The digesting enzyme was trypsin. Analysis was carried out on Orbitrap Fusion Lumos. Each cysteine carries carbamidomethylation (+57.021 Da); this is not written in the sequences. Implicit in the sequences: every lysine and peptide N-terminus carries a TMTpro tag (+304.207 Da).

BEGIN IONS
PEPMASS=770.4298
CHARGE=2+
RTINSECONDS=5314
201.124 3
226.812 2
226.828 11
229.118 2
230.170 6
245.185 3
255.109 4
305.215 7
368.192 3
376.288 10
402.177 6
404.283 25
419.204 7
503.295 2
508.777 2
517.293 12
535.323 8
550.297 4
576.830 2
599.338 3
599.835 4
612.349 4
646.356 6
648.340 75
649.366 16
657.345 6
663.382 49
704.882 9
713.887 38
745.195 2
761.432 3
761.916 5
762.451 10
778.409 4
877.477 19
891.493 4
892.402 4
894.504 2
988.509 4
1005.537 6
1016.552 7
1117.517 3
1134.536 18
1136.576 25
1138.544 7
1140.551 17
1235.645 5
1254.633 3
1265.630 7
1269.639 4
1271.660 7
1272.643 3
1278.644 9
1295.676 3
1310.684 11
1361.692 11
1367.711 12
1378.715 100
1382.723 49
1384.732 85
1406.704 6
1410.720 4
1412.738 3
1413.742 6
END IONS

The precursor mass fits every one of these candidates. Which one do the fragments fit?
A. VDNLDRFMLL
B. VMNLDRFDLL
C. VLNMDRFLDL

Option B, VMNLDRFDLL.

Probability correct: 99%
Annotation: 648.340 is b8++; 663.382 is y5; 404.283 is b1; 1136.576 is y9; 877.477 is b5; 649.366 is b3; 517.293 is b6++; 376.288 is a1; 762.451 is b4; 1278.644 is b8-NH3; 704.882 is b9++; 535.323 is b2; 419.204 is int DRF; 305.215 is cleaved tag; 1016.552 is b6-NH3; 1005.537 is y8; 646.356 is y5-NH3; 761.916 is precursor-NH3++; 988.509 is y8-NH3; 891.493 is y7; 778.409 is y6; 245.185 is y2; 1295.676 is b8; 508.777 is b6-NH3++